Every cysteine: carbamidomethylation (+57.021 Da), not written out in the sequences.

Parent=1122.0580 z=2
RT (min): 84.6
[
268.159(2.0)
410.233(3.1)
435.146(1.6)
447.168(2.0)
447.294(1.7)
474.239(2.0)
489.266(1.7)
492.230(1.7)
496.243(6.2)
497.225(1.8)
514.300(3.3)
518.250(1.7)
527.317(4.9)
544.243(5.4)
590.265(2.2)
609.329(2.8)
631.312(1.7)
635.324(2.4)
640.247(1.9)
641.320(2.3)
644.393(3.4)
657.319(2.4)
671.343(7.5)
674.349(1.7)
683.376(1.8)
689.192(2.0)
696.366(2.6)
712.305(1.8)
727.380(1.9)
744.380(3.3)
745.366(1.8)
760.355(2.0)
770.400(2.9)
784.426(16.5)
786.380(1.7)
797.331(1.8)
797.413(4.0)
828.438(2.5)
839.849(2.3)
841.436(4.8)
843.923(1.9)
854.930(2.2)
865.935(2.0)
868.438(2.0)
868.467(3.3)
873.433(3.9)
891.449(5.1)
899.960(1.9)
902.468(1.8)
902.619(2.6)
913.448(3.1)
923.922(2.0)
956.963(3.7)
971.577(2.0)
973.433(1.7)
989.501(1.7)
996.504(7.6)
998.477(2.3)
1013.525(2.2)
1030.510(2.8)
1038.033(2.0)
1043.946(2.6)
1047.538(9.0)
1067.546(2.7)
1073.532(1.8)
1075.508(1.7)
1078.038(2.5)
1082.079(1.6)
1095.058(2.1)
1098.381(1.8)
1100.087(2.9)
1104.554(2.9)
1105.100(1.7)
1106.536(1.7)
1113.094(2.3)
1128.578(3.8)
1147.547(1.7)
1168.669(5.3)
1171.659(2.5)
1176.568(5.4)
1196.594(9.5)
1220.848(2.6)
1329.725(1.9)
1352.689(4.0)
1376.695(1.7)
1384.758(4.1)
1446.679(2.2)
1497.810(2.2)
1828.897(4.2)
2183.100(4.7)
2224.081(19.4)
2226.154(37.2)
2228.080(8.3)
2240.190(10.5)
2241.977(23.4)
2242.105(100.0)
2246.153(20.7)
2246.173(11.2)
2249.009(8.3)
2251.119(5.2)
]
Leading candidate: AFLSLTEEGVEAGAATSLSFSR
How sure: strong
Chemical formula: C98H155N25O35; Calculated mass: 2242.1117 Da; Matched intensity: 14%; Bonds covered: 9 of 21; Observed mass: 2242.101 Da; Stretches of unproven order: A1-E8, G9-V10, G13-A14, S19-R22
Explained peaks: [(1196.594, "y12"), (1047.538, "b10"), (996.504, "y10"), (496.243, "y4"), (1176.568, "b11"), (891.449, "b8"), (797.413, "y7"), (1352.689, "y14"), (873.433, "b8-18"), (514.300, "b5-18"), (744.380, "b7-18"), (609.329, "y5"), (1067.546, "y11"), (696.366, "y6"), (1078.038, "y21-17^2"), (868.438, "y8")]

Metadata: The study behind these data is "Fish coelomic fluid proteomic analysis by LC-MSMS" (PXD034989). The proteins were cleaved with trypsin. The instrument in this experiment was timsTOF Pro.